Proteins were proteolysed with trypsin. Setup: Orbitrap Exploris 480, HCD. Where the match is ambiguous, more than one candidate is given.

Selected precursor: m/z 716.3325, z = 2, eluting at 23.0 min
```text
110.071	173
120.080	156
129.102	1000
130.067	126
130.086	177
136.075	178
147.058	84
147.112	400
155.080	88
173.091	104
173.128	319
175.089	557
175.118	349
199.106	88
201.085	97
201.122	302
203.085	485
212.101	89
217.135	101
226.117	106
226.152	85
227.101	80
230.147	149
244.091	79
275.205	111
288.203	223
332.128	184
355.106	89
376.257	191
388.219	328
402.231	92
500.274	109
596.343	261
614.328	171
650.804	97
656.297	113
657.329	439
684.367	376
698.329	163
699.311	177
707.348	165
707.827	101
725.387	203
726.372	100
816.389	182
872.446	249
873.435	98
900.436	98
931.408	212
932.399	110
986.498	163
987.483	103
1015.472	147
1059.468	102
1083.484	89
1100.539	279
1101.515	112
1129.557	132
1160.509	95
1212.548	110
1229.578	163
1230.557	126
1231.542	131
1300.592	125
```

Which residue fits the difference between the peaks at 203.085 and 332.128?
The gap amounts to 129.043; the matching residue is glutamate (E) at residue mass 129.043.

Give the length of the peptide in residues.
Residues: 12.

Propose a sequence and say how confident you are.
MAENNFEGYTKK
How sure: 0.99

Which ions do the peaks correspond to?
y1-H2O (129.102); a2 (175.089); b2 (203.085); y1 (147.112); y9 (1100.539); y5 (596.343); y7 (872.446); y6 (725.387); y3 (376.257); b3 (332.128); immonium Y (136.075); y1-NH3 (130.086); y8 (986.498); y10 (1229.578); immonium F (120.080); y11 (1300.592); y2 (275.205); y10-NH3 (1212.548); precursor-NH3++ (707.827); y11++ (650.804)

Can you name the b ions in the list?
b2 and b3.

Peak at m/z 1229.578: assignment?
That peak, m/z 1229.578, is y10: the last 10 residues (ENNFEGYTKK), charge 1+.

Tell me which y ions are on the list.
y1, y2, y3, y5, y6, y7, y8, y9, y10 and y11.

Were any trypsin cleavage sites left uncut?
1 skipped, after K11.